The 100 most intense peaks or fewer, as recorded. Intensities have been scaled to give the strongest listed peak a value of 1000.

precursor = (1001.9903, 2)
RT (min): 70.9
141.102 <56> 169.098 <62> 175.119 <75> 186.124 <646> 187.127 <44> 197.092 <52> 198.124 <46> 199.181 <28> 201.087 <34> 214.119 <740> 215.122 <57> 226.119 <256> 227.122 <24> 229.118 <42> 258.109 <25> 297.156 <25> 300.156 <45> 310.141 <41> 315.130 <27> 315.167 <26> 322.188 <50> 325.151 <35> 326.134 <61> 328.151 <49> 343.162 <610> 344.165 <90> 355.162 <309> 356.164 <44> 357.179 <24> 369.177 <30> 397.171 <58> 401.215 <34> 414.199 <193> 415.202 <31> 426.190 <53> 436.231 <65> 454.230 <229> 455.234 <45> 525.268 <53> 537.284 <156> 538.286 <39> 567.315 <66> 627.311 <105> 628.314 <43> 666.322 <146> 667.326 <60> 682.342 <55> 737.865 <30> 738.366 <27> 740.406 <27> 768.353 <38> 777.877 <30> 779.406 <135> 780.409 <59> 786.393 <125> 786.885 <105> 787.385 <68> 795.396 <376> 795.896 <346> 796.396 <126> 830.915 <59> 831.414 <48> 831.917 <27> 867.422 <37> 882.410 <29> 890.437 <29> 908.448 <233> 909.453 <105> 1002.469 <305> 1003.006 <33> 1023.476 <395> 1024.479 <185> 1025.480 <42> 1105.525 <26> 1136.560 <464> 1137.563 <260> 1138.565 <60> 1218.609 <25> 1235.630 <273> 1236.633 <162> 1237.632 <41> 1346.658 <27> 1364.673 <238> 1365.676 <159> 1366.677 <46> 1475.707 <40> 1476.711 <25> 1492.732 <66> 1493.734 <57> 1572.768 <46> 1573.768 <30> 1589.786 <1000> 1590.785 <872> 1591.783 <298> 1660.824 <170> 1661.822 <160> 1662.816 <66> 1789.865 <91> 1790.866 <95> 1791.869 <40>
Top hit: NVEAPQEVIDELETNFR - 0.99
Modified residues: none
Theoretical neutral mass: 2001.9643 Da
Matched intensity: 93%
Backbone bonds with an ion: 15 of 16
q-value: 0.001
Protein match: Small ribosomal subunit protein bS6 (rpsF, Q7MYU7)
Taxon: Photorhabdus laumondii
Specificity: one end was not made by the enzyme
Fragment annotation:
175.119 → y1 +R
322.188 → y2 +F
436.231 → y3 +N
537.284 → y4 +T
666.322 → y5 +E
779.406 → y6 +L
908.448 → y7 +E
1023.476 → y8 +D
1136.560 → y9 +I
1235.630 → y10 +V
1364.673 → y11 +E
1492.732 → y12 +Q
1589.786 → y13 +P
795.396 → y13++
1660.824 → y14 +A
830.915 → y14++
1789.865 → y15 +E
214.119 → b2 +NV
343.162 → b3 +E
414.199 → b4 +A
768.353 → b7 +PQE
867.422 → b8 +V
890.437 → y7-H2O
1218.609 → y10-NH3
1346.658 → y11-H2O
1475.707 → y12-NH3
737.865 → y12-H2O++
1572.768 → y13-NH3
786.393 → y13-H2O++
786.885 → y13-NH3++
197.092 → b2-NH3
325.151 → b3-H2O
326.134 → b3-NH3
397.171 → b4-NH3
186.124 → a2
315.167 → a3
141.102 → AP-CO internal
169.098 → AP internal
198.124 → PQ-CO internal
201.087 → EA internal
226.119 → PQ internal
229.118 → VE internal
258.109 → QE internal
297.156 → APQ internal
300.156 → VEA internal
355.162 → PQE internal
357.179 → QEV internal
454.230 → PQEV internal
567.315 → PQEVI internal
682.342 → PQEVID internal
187.127 → a2 M+1
215.122 → b2 M+1
227.122 → PQ internal M+1
344.165 → b3 M+1
356.164 → PQE internal M+1
415.202 → b4 M+1
455.234 → PQEV internal M+1
538.286 → y4 M+1
667.326 → y5 M+1
738.366 → y12-H2O++ M+1
780.409 → y6 M+1
787.385 → y13-NH3++ M+1
795.896 → y13++ M+1
796.396 → y13++ M+2
831.414 → y14++ M+1
831.917 → y14++ M+2
909.453 → y7 M+1
1024.479 → y8 M+1
1025.480 → y8 M+2
1137.563 → y9 M+1
1138.565 → y9 M+2
1236.633 → y10 M+1
1237.632 → y10 M+2
1365.676 → y11 M+1
1366.677 → y11 M+2
1476.711 → y12-NH3 M+1
1493.734 → y12 M+1
1573.768 → y13-NH3 M+1
1590.785 → y13 M+1
1591.783 → y13 M+2
1661.822 → y14 M+1
1662.816 → y14 M+2
1790.866 → y15 M+1
1791.869 → y15 M+2

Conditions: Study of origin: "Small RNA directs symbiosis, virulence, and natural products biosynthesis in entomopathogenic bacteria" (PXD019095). organism=Photorhabdus laumondii. Digested with trypsin. Instrument = Q Exactive.